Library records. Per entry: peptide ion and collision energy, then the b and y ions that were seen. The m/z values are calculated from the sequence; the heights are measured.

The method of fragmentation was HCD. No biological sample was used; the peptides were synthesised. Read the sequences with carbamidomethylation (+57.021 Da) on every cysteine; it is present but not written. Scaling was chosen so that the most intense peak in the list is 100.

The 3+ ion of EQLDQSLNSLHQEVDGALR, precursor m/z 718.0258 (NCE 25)
258.108	21	b2
371.193	3	b3
416.262	8	y4
486.219	1	b4
512.762	12	y9²⁺
531.289	5	y5
569.304	5	y10²⁺
612.820	19	y11²⁺
630.357	4	y6
633.310	2	b11²⁺
669.842	38	y12²⁺
726.384	41	y13²⁺
759.400	4	y7
769.900	100	y14²⁺
833.929	41	y15²⁺
887.458	5	y8
891.442	100	y16²⁺
947.984	93	y17²⁺
1024.517	7	y9
1224.633	2	y11

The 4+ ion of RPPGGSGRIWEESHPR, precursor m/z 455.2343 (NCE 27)
175.119	18	y1
205.119	15	y3²⁺
233.132	4	b5²⁺
248.635	74	y4²⁺
254.161	14	b2
272.172	94	y2
313.156	7	y5²⁺
377.678	5	y6²⁺
383.209	11	b8²⁺
409.231	30	y3
422.883	7	y10³⁺
439.751	9	b9²⁺
465.257	6	b5
470.717	5	y7²⁺
470.901	5	y12³⁺
496.263	31	y4
516.255	20	b14³⁺
522.259	9	y14³⁺
532.791	28	b10²⁺
554.610	49	y15³⁺
597.312	90	b11²⁺
625.305	29	y5
633.821	10	y10²⁺
661.834	100	b12²⁺
677.337	7	y11²⁺
705.350	68	b13²⁺
705.847	48	y12²⁺
734.358	15	y13²⁺
754.348	7	y6
773.879	6	b14²⁺
782.884	11	y14²⁺

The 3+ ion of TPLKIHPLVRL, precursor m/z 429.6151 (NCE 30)
199.108	11	b2
288.203	2	y2
299.208	100	y5²⁺
312.192	3	b3
345.719	4	b6²⁺
367.737	20	y6²⁺
387.271	28	y3
394.245	1	b7²⁺
424.279	10	y7²⁺
440.287	3	b4
488.327	39	y8²⁺
500.355	29	y4
544.869	45	y9²⁺
553.371	4	b5
593.395	27	y10²⁺
597.408	86	y5
690.430	8	b6
734.467	21	y6
847.551	11	y7
975.646	2	y8

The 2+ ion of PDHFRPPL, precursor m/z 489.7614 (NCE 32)
132.102	4	y1
213.087	7	b2
229.155	28	y2
326.207	33	y3
350.146	11	b3
375.688	7	b6²⁺
383.722	100	y6²⁺
424.214	11	b7²⁺
441.235	38	y7²⁺
482.309	23	y4
497.214	3	b4
629.377	79	y5
766.436	45	y6
881.463	29	y7

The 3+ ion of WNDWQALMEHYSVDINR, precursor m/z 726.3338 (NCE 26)
175.119	4	y1
289.162	2	y2
301.130	21	b2
402.246	14	y3
416.156	18	b3
502.251	14	y8²⁺
517.273	8	y4
566.773	9	y9²⁺
602.236	5	b4
616.341	5	y5
632.293	43	y10²⁺
656.282	2	b10²⁺
688.835	39	y11²⁺
703.373	21	y6
724.354	84	y12²⁺
730.294	4	b5
788.383	55	y13²⁺
801.331	2	b6
866.437	18	y7
881.422	45	y14²⁺
914.416	2	b7
938.936	100	y15²⁺
995.957	58	y16²⁺
1001.941	8	b16²⁺
1003.496	9	y8
1132.538	5	y9
1263.579	6	y10
1376.663	2	y11

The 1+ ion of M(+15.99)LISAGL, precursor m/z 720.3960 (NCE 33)
132.102	2	y1
189.123	7	y2
260.160	6	y3
261.127	60	b2
347.193	6	y4
374.211	100	b3
460.277	5	y5
461.243	6	b4
589.301	2	b6

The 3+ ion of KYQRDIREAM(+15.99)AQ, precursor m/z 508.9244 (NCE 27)
147.076	76	y1
218.114	29	y2
346.180	10	b5²⁺
580.812	10	b9²⁺
617.304	10	y10²⁺
654.330	57	b10²⁺
689.848	100	b11²⁺
691.352	10	b5
698.836	52	y11²⁺

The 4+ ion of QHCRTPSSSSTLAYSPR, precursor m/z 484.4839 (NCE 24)
175.119	4	y1
261.637	16	y4²⁺
272.172	13	y2
297.156	9	y5²⁺
353.698	5	y6²⁺
359.204	46	y3
521.230	3	b9²⁺
522.267	100	y4
564.746	10	b10²⁺
593.304	90	y5
615.270	62	b11²⁺
671.812	29	b12²⁺
706.388	8	y6
707.331	19	b13²⁺